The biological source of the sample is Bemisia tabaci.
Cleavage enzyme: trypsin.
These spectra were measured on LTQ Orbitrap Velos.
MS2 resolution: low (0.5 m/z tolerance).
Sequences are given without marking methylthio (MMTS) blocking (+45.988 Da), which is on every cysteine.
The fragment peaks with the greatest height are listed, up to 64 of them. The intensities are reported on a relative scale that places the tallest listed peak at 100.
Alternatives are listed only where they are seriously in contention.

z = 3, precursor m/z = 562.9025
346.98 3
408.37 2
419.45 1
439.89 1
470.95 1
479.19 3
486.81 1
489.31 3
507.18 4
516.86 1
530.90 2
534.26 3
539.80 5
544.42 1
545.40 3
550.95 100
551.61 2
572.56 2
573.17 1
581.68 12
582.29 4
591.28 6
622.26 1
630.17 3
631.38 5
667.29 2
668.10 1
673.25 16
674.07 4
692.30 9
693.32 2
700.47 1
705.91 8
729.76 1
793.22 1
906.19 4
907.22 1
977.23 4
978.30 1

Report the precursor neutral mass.
Neutral mass: 1685.686 Da; formula: (m/z − 1.00728) × 3.

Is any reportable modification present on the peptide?
None.

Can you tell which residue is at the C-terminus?
R, arginine.

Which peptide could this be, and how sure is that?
{"EFCVCHLATGDMLR": "near certain"}

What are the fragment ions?
534.26 [y4], 591.28 [y5], 692.30 [y6], 581.68 [y10^2], 631.38 [y11^2], 705.91 [y12^2], 489.31 [b8-18^2], 539.80 [b9-18^2], 693.32 [y6 isotope]

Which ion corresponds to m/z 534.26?
The peak at m/z 534.26 is y4: the last 4 residues (DMLR), charge 1+.

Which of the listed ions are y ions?
y4, y5, y6, y10, y11 and y12.